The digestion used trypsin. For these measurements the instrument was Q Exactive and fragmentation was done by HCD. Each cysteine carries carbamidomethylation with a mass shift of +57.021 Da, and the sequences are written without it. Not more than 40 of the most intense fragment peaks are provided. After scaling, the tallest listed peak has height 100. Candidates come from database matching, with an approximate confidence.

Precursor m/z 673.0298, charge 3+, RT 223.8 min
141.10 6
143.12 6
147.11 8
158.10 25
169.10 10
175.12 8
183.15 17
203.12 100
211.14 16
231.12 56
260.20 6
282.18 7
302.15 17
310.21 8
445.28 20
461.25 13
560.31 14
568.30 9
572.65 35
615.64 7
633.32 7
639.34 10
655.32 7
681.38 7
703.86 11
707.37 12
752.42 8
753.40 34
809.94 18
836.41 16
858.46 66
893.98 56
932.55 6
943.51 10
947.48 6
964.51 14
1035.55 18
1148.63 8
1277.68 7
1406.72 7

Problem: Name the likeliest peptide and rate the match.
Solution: MVAPIVEEIAKEFDGQIK
Probability: 99%
Runners-up: none

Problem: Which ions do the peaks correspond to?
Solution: 147.11 [y1 +K], 260.20 [y2 +I], 445.28 [y4 +GQ], 560.31 [y5 +D], 707.37 [y6 +F], 836.41 [y7 +E], 964.51 [y8 +K], 1035.55 [y9 +A], 1148.63 [y10 +I], 1277.68 [y11 +E], 639.34 [y11(2+)], 1406.72 [y12 +E], 703.86 [y12(2+)], 753.40 [y13(2+) +V], 809.94 [y14(2+) +I], 858.46 [y15(2+) +P], 572.65 [y15(3+)], 893.98 [y16(2+) +A], 943.51 [y17(2+) +V], 231.12 [b2 +MV], 302.15 [b3 +A], 947.48 [y8-NH3], 203.12 [a2], 141.10 [AP-CO internal], 169.10 [AP internal], 183.15 [PI-CO internal], 211.14 [PI internal], 282.18 [API internal], 310.21 [PIV internal], 568.30 [PIVEE internal], 681.38 [PIVEEI internal]